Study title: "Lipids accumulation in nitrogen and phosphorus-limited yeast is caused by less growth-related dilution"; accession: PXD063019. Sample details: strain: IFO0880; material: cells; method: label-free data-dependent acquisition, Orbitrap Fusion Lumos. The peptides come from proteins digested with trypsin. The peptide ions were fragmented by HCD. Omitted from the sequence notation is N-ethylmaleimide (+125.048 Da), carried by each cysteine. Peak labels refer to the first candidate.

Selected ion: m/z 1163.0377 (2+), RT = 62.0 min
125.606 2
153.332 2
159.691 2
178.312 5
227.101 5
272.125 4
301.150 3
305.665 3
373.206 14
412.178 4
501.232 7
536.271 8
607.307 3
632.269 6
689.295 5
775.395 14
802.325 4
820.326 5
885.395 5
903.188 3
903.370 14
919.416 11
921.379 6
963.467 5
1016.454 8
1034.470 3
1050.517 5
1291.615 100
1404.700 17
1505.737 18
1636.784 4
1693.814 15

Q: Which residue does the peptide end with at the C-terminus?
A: Lysine, symbol K.

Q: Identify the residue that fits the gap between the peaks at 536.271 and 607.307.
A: The gap amounts to 71.036; the matching residue is alanine (A) at residue mass 71.037.

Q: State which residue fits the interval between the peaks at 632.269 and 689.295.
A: Observed difference: 57.026. Matching residue: glycine (G). Residue mass: 57.021.

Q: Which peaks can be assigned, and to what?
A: y3 +PEK (373.21) | y4 +Y (536.27) | y5 +A (607.31) | y7 +PA (775.40) | y9 +ST (963.47) | y10 +S (1050.52) | y13 +PGS (1291.62) | y14 +L (1404.70) | y15 +T (1505.74) | y16 +M (1636.78) | y17 +G (1693.81) | b4 (301.15) | b6 +EA (501.23) | b7 +M (632.27) | b8 +G (689.30) | b9 +M (820.33) | b10 +T (921.38) | b11 +L (1034.47) | b5-H2O (412.18) | b9-H2O (802.33) | b10-H2O (903.37) | b11-H2O (1016.45) | PE internal (227.10) | AAE internal (272.13)

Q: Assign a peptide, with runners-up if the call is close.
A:
* ASAAEAMGMTLPGSSSTPAAYPEK: confident, 99%

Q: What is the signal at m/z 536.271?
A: The m/z 536.271 peak is y4, meaning the last 4 residues (YPEK), charge 1+.

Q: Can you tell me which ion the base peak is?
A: The peak at m/z 1291.615 is y13: the last 13 residues (PGSSSTPAAYPEK), charge 1+.

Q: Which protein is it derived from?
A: dihydroxy-acid dehydratase (RHTO0S_01e00188g, A0A061AD56, Rhodotorula toruloides), residues 250 to 273 (not unique: other genes encoding it, 3).

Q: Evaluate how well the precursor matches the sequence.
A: Computed m/z 1163.0405, giving -2.4 ppm error.